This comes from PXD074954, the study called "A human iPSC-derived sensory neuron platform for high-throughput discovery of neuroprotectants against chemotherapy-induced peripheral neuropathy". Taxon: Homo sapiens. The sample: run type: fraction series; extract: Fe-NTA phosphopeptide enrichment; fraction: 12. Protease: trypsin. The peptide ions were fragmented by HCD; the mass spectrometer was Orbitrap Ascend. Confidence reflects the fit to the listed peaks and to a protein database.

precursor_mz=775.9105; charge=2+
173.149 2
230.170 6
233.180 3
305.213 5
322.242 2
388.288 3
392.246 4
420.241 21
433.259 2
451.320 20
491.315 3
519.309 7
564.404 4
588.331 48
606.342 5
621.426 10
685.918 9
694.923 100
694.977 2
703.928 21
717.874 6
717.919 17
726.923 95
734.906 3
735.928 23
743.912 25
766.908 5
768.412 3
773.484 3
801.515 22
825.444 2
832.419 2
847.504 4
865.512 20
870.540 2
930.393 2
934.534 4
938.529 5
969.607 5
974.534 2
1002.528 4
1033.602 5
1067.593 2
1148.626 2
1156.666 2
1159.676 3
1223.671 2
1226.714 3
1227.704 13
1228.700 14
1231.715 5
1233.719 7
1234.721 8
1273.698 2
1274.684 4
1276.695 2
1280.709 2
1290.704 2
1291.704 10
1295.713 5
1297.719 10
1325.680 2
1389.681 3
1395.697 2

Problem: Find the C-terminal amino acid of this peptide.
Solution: Lysine (K).

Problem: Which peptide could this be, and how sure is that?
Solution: [+304.2071]-DVS[+79.9663]PM[+15.9949]GLK[+304.2071]
ID confidence: 99%

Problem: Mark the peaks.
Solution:
  305.213 intact tag
  392.246 a1
  420.241 b1
  433.259 y5²⁺
  451.320 y1
  491.315 a2
  519.309 b2
  564.404 y2
  588.331 b3-H3PO4
  621.426 y3
  726.923 p-H3PO4²⁺
  743.912 p-CH4SO²⁺
  766.908 p-H2O²⁺
  801.515 y5-CH4SO
  832.419 b5-H3PO4
  865.512 y5
  930.393 b5
  934.534 y6-H3PO4
  1002.528 b7-H3PO4
  1033.602 y7-H3PO4

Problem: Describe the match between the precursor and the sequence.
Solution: From the calculated m/z, 775.9109, an error of -0.5 ppm follows.

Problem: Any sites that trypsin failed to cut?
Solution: Missed sites: 0.

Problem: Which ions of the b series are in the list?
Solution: b1, b2 and b5.

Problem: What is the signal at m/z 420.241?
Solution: Peak m/z 420.241 -> b1: the first residue (D), charge 1+.